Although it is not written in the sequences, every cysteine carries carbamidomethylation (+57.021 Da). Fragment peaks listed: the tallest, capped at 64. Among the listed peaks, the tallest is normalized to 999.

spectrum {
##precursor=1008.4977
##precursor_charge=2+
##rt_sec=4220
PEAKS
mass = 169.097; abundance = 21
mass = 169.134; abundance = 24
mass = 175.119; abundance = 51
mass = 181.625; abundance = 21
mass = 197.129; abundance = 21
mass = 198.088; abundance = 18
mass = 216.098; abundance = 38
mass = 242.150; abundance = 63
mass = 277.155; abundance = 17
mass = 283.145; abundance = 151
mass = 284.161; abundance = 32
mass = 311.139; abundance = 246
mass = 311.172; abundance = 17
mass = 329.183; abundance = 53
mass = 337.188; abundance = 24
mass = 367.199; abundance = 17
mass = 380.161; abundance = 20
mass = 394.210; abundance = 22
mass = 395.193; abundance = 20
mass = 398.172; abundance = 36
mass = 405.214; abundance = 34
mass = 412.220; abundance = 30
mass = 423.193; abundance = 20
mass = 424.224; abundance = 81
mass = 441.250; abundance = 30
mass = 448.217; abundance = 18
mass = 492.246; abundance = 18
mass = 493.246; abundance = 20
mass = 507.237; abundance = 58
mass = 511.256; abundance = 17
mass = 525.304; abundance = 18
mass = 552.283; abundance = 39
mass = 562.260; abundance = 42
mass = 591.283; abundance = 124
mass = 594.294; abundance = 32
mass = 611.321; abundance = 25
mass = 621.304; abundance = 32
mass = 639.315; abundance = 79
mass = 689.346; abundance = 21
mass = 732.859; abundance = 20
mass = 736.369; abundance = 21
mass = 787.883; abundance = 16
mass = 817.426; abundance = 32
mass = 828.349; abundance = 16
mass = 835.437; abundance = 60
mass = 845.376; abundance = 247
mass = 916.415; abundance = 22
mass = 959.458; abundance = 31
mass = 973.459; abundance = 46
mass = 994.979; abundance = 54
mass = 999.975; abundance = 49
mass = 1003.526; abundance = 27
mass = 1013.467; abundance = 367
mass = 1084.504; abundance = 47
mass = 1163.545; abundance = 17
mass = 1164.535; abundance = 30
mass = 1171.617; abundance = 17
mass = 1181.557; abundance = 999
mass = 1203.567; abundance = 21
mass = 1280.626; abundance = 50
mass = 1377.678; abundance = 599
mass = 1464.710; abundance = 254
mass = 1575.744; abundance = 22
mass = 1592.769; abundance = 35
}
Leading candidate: FYLQSPVPAPAPGENTGDR (secure)
Molecular formula: C90H134N24O29
Error: +3.0 ppm
Intensity explained: 91%
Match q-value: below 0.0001
Precursor neutral mass: 2014.981 Da
Residues whose order the peaks leave open: F1-Y2, P12-E14, T16-D18
Matched peaks: y(1) 175.119 | y(4) 448.217 | y(5) 562.260 | y(8) 845.376 | y(9) 916.415 | y(10) 1013.467 | y(10)^2+ 507.237 | y(11) 1084.504 | y(12) 1181.557 | y(12)^2+ 591.283 | y(13) 1280.626 | y(14) 1377.678 | y(14)^2+ 689.346 | y(15) 1464.710 | y(15)^2+ 732.859 | y(16) 1592.769 | b(2) 311.139 | b(3) 424.224 | b(4) 552.283 | b(5) 639.315 | b(6) 736.369 | b(7) 835.437 | b(9) 1003.526 | b(11) 1171.617 | y(8)-17 828.349 | y(12)-18 1163.545 | y(12)-17 1164.535 | y(16)-17 1575.744 | y(16)-18^2+ 787.883 | b(5)-18 621.304 | b(7)-18 817.426 | a(2) 283.145 | a(5) 611.321 | p-17^2+ 999.975 | internal PA 169.097 | internal PV-28 169.134 | internal PV 197.129 | internal QS-18 198.088 | internal QS 216.098 | internal LQ 242.150 | internal YL 277.155 | internal SPV 284.161 | internal LQS-18 311.172 | internal LQS 329.183 | internal PAPA 337.188 | internal YLQ 405.214 | internal QSPV 412.220 | internal YLQS 492.246

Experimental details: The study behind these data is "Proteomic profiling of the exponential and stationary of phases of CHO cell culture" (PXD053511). The sample derives from Cricetulus griseus. A non-antibody-producing CHO-K1GS cell line was grown in shake flasks to compare the proteome of exponential and stationary growth phases. Cells were harvested at 96 h (exponential, n = 4 flasks) and at 168 h (stationary, n = 4 flasks) after seeding. Experimental condition: strain: CHO-K1GS (non-antibody producing); material: cell pellet; medium: CD FortiCHO with 4 mM L-glutamine; treatment: cycloheximide before harvest; dose: 100 µg/ml for 5 min; time: 96 h (exponential phase). Proteins were digested with trypsin. Fragmentation was carried out by HCD, with Orbitrap Eclipse as the instrument.